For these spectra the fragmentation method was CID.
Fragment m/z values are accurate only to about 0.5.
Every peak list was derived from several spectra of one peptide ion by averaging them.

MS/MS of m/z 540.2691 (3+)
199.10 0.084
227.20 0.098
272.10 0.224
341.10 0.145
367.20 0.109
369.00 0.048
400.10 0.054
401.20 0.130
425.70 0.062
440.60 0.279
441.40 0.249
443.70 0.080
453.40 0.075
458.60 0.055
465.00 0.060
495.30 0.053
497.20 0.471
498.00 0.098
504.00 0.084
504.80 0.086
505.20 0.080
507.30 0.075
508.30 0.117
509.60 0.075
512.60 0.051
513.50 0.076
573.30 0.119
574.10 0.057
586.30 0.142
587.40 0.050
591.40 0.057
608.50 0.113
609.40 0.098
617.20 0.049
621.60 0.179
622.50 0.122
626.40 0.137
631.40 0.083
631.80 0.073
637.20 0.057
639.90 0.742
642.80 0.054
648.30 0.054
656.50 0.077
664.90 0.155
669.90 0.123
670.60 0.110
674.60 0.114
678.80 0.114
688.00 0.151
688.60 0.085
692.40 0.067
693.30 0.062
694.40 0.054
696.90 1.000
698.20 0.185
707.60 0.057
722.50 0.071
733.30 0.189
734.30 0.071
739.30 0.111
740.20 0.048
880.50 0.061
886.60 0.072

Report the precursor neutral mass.
By the relation M = (m/z − 1.00728) × 3, M is 1617.785 Da.

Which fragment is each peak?
272.10 (y2+ +PR); 401.20 (y3+ +E); 586.30 (y5+ +GQ); 733.30 (y6+ +M[Oxidation]); 367.20 (y6++); 440.60 (y7++ +M[Oxidation]); 497.20 (y8++ +L); 591.40 (y10++ +ST); 639.90 (y11++ +P); 696.90 (y12++ +N); 227.20 (b2+ +LI); 341.10 (b3+ +N); 626.40 (b6+ +PST); 739.30 (b7+ +L); 443.70 (b8++ +M[Oxidation]); 674.60 (b12++); 507.30 (b5-H2O+); 199.10 (a2+); 508.30 (b5-NH3+ or b9-H2O++); 587.40 (y5+ isotope); 734.30 (y6+ isotope); 740.20 (b7+ isotope)

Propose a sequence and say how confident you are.
LINPSTLM[Oxidation]M[Oxidation]GQEPR [almost certain]

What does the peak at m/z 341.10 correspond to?
The peak at m/z 341.10 is assigned to b3+, which represents the first 3 residues (LIN), charge 1+.